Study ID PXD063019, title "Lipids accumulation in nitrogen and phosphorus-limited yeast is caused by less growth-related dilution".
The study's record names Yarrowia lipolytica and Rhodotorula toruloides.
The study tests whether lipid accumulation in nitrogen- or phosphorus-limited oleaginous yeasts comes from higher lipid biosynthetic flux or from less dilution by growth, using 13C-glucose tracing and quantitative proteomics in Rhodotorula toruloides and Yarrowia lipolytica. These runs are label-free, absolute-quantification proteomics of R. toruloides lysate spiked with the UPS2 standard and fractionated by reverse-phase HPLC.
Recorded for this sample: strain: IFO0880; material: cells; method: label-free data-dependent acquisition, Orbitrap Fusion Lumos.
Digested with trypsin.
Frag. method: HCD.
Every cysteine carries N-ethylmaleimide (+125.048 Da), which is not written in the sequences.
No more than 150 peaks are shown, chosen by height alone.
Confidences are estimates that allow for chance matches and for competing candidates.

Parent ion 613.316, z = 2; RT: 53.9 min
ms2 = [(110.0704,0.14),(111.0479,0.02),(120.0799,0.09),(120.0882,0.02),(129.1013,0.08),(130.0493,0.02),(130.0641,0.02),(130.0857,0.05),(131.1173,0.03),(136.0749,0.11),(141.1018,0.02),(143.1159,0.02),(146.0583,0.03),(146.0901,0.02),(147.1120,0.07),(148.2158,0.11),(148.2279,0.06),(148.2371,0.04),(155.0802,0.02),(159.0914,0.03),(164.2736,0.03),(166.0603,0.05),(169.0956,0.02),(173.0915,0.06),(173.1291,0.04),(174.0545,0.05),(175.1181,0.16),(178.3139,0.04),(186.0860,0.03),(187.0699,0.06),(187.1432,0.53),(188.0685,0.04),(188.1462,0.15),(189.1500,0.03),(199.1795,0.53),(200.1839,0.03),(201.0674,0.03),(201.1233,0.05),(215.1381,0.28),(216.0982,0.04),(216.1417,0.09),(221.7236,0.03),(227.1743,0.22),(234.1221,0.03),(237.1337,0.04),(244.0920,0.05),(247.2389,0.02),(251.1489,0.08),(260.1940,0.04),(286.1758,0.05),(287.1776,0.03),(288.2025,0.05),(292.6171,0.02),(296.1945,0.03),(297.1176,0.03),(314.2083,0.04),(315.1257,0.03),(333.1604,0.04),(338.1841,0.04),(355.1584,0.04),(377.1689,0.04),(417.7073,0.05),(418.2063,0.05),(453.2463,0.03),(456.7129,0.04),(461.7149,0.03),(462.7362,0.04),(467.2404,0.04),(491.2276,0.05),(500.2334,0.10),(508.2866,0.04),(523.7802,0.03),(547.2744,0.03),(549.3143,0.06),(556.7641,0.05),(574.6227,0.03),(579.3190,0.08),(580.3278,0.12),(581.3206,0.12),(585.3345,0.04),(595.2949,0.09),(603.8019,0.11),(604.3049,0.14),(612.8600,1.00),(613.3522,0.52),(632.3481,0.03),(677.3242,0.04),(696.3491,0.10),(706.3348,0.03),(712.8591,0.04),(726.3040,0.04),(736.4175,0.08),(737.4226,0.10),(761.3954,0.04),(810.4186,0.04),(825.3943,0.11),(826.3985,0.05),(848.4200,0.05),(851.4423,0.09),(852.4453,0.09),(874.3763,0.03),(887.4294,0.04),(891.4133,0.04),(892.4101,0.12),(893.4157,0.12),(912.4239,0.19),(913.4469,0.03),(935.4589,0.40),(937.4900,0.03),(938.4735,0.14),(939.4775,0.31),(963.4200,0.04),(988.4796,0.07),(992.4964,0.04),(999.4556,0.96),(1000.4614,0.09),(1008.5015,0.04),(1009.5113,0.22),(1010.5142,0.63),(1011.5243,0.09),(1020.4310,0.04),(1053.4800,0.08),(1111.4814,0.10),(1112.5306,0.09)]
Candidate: LLSSEM[+15.9949]NFLR (99%)
Modified residues: oxidation on M6
Matched intensity: 32%
Stretches of unproven order: N7-F8
Assignments:
- 120.0799: imm. F
- 175.1181: y1
- 199.1795: a2
- 200.1839: a2 13C
- 227.1743: b2
- 288.2025: y2
- 296.1945: b3-H2O
- 314.2083: b3
- 456.7129: y7^2
- 491.2276: y8-H2O^2
- 500.2334: y8^2
- 549.3143: y4
- 556.7641: y9^2
- 581.3206: prec-CH4SO^2
- 604.3049: prec-H2O^2
- 632.3481: y5-CH4SO
- 677.3242: b6
- 696.3491: y5
- 761.3954: y6-CH4SO
- 825.3943: y6
- 826.3985: y6 13C
- 848.4200: y7-CH4SO
- 912.4239: y7
- 935.4589: y8-CH4SO
- 999.4556: y8
- 1000.4614: y8 13C
- 1112.5306: y9